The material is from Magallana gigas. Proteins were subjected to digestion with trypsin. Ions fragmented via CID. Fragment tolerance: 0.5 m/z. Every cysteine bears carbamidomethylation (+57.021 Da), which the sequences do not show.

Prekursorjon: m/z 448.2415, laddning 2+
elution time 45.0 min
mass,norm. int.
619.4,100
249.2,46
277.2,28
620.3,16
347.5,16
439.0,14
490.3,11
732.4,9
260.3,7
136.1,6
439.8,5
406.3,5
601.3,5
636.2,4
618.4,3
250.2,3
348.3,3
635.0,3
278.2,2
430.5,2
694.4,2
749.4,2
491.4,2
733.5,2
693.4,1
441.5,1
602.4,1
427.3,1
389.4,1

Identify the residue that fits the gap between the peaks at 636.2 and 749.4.
The gap equals 113.2 and corresponds to leucine or isoleucine (L/I), which has a residue mass of 113.1.

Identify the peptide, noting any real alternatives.
YLETEIK, 0.99

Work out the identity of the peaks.
y(2) 260.3, y(4) 490.3, y(5) 619.4, y(6) 732.4, b(2) 277.2, b(3) 406.3, b(5) 636.2, b(6) 749.4, y(5)-H2O 601.3, b(5)-H2O 618.4, a(2) 249.2, prec-H2O++ 439.0, y(4) iso1 491.4, y(5) iso1 620.3, y(6) iso1 733.5

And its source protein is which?
Complement component 1 Q subcomponent-binding protein, mitochondrial (A0A8W8KW40), residues 84 to 90.

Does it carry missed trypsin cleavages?
Zero.